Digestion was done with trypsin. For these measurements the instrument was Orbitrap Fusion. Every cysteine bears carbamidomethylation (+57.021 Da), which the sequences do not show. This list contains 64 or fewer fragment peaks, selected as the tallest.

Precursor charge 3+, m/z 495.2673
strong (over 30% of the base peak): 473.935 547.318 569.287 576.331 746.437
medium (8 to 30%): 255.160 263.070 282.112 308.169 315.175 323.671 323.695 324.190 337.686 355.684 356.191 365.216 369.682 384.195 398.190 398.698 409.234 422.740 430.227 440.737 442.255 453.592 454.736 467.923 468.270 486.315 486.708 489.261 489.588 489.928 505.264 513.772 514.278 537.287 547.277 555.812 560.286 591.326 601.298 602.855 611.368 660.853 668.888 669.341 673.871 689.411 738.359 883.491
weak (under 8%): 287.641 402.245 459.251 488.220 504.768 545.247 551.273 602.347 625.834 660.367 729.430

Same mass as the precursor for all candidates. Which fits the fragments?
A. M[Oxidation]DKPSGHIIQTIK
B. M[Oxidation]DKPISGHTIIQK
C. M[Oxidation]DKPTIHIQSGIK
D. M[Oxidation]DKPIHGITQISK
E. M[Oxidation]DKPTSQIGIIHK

D; M[Oxidation]DKPIHGITQISK.

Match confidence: 99%
Explained peaks: b2 (263.070); int IHG (308.169); y7-NH3 2+ (365.216); b6 2+ (369.682); b7 2+ (398.190); int TQIS (430.227); y8 2+ (442.255); b8 2+ (454.736); prec-CH4SO 3+ (473.935); b4 (488.220); prec-H2O 3+ (489.261); prec-NH3 3+ (489.588); b9 2+ (505.264); y10 2+ (547.318); b10-H2O 2+ (560.286); b10 2+ (569.287); y5 (576.331); b5 (601.298); y11-NH3 2+ (602.855); y11 2+ (611.368); b11 2+ (625.834); y12-NH3 2+ (660.367); y12 2+ (668.888); b12 2+ (669.341); y6 (689.411); b6 (738.359); y7 (746.437); y8 (883.491)